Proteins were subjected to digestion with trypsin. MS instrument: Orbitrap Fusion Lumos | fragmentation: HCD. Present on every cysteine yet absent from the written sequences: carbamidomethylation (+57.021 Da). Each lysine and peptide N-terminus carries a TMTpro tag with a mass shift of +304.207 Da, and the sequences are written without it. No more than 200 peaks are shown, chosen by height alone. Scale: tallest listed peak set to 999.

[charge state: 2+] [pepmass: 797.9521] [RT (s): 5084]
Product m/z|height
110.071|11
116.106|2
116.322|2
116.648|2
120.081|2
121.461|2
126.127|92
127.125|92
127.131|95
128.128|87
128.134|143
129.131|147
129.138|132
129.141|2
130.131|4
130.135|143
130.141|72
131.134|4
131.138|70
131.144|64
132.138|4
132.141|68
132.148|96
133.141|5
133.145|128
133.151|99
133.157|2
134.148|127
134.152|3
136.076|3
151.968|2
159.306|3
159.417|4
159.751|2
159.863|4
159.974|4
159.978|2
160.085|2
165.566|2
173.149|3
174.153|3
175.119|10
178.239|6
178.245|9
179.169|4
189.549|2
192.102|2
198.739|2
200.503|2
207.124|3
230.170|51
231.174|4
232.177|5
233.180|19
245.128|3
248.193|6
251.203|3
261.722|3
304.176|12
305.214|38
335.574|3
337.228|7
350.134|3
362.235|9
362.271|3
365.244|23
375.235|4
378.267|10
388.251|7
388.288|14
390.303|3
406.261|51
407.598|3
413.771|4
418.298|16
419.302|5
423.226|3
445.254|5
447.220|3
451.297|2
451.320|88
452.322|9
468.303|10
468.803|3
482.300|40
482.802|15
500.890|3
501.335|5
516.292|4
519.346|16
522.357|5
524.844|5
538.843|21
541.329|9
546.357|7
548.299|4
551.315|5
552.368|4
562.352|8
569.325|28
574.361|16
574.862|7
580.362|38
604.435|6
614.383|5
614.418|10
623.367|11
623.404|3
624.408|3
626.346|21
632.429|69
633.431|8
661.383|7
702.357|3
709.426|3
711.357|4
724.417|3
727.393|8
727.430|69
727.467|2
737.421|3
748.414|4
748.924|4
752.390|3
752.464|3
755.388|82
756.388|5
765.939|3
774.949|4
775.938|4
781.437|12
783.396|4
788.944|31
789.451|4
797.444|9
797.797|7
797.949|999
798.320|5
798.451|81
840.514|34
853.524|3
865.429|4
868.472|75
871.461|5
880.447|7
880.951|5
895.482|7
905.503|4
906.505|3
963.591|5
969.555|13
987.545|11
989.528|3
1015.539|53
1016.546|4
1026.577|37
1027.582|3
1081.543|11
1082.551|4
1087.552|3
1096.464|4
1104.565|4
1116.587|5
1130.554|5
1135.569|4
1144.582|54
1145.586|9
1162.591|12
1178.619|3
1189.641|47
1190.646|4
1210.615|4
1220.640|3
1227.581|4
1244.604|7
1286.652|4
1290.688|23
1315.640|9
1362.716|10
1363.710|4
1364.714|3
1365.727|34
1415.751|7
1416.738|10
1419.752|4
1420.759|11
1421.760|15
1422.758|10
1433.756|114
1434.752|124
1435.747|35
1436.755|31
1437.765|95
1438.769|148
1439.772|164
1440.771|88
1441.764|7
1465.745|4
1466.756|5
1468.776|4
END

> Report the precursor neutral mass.
From (m/z − 1.00728) × 2 we get 1593.890 Da.

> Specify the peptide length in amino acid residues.
Number of residues: 8.

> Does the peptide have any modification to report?
No, nothing to report.

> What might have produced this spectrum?
- TYGEIFEK (prob. 99%)

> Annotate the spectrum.
451.32 = y1 +K | 580.36 = y2 +E | 727.43 = y3 +F | 840.51 = y4 +I | 969.56 = y5 +E | 1026.58 = y6 +G | 1189.64 = y7 +Y | 406.26 = b1 +T | 569.33 = b2 +Y | 626.35 = b3 +G | 755.39 = b4 +E | 868.47 = b5 +I | 1015.54 = b6 +F | 1144.58 = b7 +E | 562.35 = y2-H2O | 709.43 = y3-H2O | 551.32 = b2-H2O | 378.27 = a1 | 541.33 = a2 | 727.39 = a4 | 987.55 = a6 | 1116.59 = a7 | 788.94 = precursor-H2O²⁺ | 797.95 = precursor²⁺ | 350.13 = int. YGE | 447.22 = int. GEIF | 120.08 = imm F | 136.08 = imm Y | 305.21 = cleaved tag | 126.13 = tag reporter | 127.13 = tag reporter | 127.13 = tag reporter | 128.13 = tag reporter | 128.13 = tag reporter | 129.13 = tag reporter | 129.14 = tag reporter | 129.14 = tag reporter | 130.13 = tag reporter | 130.14 = tag reporter | 130.14 = tag reporter | 131.13 = tag reporter | 131.14 = tag reporter | 131.14 = tag reporter | 132.14 = tag reporter | 132.14 = tag reporter | 132.15 = tag reporter | 133.14 = tag reporter | 133.15 = tag reporter | 133.15 = tag reporter | 133.16 = tag reporter | 134.15 = tag reporter | 134.15 = tag reporter | 452.32 = y1 isotope | 756.39 = b4 isotope | 789.45 = precursor-H2O²⁺ isotope | 798.45 = precursor²⁺ isotope | 1016.55 = b6 isotope | 1027.58 = y6 isotope | 1145.59 = b7 isotope | 1190.65 = y7 isotope

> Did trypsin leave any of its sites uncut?
No site was missed.

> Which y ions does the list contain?
y1, y2, y3, y4, y5, y6 and y7.